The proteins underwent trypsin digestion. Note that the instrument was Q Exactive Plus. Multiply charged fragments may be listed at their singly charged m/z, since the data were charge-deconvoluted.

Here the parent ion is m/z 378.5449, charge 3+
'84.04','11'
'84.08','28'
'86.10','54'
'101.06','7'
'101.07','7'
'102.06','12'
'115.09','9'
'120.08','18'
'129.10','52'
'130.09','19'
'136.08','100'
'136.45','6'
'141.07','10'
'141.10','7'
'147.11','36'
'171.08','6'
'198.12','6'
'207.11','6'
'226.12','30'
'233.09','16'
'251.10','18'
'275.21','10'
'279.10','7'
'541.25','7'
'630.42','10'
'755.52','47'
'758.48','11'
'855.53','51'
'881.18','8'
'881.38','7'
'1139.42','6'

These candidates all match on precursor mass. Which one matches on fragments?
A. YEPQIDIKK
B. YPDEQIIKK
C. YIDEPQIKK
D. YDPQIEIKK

Select D (YDPQIEIKK). Match counts for b and y ions: 2 for A, 3 for B, 2 for C and 6 for D.

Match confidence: 99%
Fragment ions:
136.08  Imm-Y
86.10  Imm-L/I
129.10  y1-H2O
855.53  y7
147.11  y1
226.12  internal-PQ
84.08  Imm-K-NH3
130.09  y1-NH3
251.10  a2
102.06  Imm-E
84.04  Imm-E-H2O
758.48  y6
630.42  y5
275.21  y2
279.10  b2
101.07  Imm-Q
198.12  internal-PQ-CO